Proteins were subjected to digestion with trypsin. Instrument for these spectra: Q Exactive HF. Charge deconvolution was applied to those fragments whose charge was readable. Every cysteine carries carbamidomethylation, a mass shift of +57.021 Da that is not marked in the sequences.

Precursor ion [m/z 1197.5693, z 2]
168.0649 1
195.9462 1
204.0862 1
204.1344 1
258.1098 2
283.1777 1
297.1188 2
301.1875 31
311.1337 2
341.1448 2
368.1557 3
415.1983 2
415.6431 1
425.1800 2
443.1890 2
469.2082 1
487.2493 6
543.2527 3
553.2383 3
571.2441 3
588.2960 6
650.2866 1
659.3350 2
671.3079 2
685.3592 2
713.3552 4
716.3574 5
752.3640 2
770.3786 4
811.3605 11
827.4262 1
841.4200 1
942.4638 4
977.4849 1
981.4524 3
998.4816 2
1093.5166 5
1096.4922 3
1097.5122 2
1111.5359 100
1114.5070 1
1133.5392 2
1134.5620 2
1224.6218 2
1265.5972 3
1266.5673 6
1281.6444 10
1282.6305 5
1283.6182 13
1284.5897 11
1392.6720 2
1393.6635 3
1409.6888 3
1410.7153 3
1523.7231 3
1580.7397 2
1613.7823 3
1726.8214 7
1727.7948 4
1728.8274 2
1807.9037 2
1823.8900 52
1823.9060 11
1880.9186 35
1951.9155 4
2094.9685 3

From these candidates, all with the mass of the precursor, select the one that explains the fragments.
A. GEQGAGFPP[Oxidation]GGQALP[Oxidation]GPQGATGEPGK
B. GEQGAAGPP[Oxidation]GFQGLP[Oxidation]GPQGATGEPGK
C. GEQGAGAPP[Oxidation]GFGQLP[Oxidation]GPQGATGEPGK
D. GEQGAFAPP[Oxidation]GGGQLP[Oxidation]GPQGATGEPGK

B, sequence GEQGAAGPP[Oxidation]GFQGLP[Oxidation]GPQGATGEPGK. Count the b and y ions that match: 12 for A, 19 for B, 17 for C and 14 for D.

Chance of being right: 90%
Peaks accounted for: 204.1344 -> y2; 258.1098 -> int. EQ; 283.1777 -> y3-H2O; 297.1188 -> b3-H2O; 301.1875 -> y3; 341.1448 -> int. GEPG; 415.1983 -> int. PP[Oxidation]GF; 425.1800 -> b5-H2O; 443.1890 -> b5; 487.2493 -> y5; 543.2527 -> a7; 553.2383 -> b7-H2O; 571.2441 -> b7; 588.2960 -> y6; 650.2866 -> b8-H2O; 659.3350 -> y7; 716.3574 -> y8; 770.3786 -> y16-NH3++; 981.4524 -> y11-NH3; 998.4816 -> y11; 1093.5166 -> y12-H2O; 1111.5359 -> y12; 1224.6218 -> y13; 1265.5972 -> b14-H2O; 1266.5673 -> b14-NH3; 1281.6444 -> y14; 1283.6182 -> b14; 1392.6720 -> y15-NH3; 1393.6635 -> y15-NH3 M+1; 1409.6888 -> y15; 1613.7823 -> y17; 1726.8214 -> y18; 1823.8900 -> y19; 1880.9186 -> y20; 1951.9155 -> y21